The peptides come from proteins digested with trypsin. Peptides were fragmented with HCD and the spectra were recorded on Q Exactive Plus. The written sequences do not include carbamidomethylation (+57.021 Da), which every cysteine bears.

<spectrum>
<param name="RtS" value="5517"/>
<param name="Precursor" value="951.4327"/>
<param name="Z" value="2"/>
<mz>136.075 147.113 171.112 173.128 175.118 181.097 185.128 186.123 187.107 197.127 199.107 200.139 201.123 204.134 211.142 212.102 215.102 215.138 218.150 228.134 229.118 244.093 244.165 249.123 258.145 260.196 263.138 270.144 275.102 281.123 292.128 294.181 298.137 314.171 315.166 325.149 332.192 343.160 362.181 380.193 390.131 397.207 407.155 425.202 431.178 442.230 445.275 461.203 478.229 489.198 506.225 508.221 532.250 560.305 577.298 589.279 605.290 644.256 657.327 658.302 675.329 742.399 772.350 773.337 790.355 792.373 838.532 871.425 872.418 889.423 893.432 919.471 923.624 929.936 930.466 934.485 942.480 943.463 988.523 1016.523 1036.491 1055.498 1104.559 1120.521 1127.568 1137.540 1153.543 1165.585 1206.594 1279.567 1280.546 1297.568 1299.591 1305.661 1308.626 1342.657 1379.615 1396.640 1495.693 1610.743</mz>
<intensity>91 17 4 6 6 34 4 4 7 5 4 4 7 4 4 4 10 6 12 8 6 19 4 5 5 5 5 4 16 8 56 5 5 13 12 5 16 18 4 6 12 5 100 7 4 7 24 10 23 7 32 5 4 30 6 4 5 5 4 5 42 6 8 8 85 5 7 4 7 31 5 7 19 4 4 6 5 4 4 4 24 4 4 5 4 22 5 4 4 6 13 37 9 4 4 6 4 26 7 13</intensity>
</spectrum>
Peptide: YQDVVCTFVN(deam)DDLNAK 99%
PTMs: deamidation on N10 | Matched intensity: 73% | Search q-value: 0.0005 | Neutral mass: 1900.851 Da | Residues the ladder does not order: Y1-Q2
Annotated peaks: 147.113 = y1; 218.150 = y2; 332.192 = y3; 445.275 = y4; 560.305 = y5; 675.329 = y6; 790.355 = y7; 889.423 = y8; 1036.491 = y9; 1137.540 = y10; 1297.568 = y11; 1396.640 = y12; 1495.693 = y13; 1610.743 = y14; 292.128 = b2; 407.155 = b3; 506.225 = b4; 605.290 = b5; 200.139 = y2-H2O; 201.123 = y2-NH3; 315.166 = y3-NH3; 658.302 = y6-NH3; 772.350 = y7-H2O; 1120.521 = y10-NH3; 1279.567 = y11-H2O; 1280.546 = y11-NH3; 1379.615 = y12-NH3; 275.102 = b2-NH3; 390.131 = b3-NH3; 489.198 = b4-NH3; 478.229 = a4; 577.298 = a5; 187.107 = internal DV-CO; 215.102 = internal DV; 228.134 = internal LN; 229.118 = internal DL; 244.093 = internal QD; 249.123 = internal TF; 314.171 = internal DVV; 343.160 = internal QDV; 442.230 = internal QDVV; 508.221 = internal VCTF; 136.075 = imm. Y